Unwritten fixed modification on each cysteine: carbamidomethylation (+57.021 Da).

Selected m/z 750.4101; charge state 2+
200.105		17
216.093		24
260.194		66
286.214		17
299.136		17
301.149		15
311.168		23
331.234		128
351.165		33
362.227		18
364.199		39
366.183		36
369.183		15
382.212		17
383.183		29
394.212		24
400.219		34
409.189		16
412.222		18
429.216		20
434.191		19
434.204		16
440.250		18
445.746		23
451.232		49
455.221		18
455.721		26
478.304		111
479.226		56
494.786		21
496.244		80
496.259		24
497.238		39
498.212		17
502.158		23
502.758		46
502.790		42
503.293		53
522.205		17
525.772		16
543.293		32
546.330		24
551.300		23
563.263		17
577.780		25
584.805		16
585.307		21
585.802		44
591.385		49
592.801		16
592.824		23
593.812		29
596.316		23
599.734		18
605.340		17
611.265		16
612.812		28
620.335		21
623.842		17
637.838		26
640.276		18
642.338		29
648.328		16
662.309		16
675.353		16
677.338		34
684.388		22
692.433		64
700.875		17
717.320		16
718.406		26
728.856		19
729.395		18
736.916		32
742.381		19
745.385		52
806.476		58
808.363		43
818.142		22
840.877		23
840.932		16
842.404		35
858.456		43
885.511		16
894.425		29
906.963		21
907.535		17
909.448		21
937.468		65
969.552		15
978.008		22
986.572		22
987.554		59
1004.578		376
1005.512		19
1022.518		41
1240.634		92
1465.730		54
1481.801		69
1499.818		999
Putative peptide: QAVT(-h2o)NPTNTLFAIK, highly likely
Elemental formula: C68H110N18O20
Share of listed intensity explained: 55%
Backbone bonds with an ion: 10 of 13
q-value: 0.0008
Explained peaks: 1499.818: p | 1004.578: y9 | 331.234: y3 | 478.304: y4 | 1240.634: b12 | 260.194: y2 | 692.433: y6 | 987.554: y9-17 | 806.476: y7 | 479.226: b5-17 | 591.385: y5 | 502.790: y9^2 | 1022.518: b10 | 364.199: b4-18 | 677.338: b7-17 | 496.259: b5 | 445.746: y8-17^2 | 551.300: y10-17^2 | 592.824: y11-17^2 | 986.572: y9-18 | 909.448: b9 | 1005.512: b10-17 | 907.535: y8 | 200.105: b2 | 382.212: b4

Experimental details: The sample was obtained from Caulobacter vibrioides NA1000. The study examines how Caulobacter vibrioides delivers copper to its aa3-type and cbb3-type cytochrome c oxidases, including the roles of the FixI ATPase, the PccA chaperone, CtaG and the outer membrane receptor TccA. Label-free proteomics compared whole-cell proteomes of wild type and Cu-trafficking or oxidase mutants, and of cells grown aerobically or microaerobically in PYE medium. enzyme=trypsin. What were the spectra measured on? timsTOF Pro.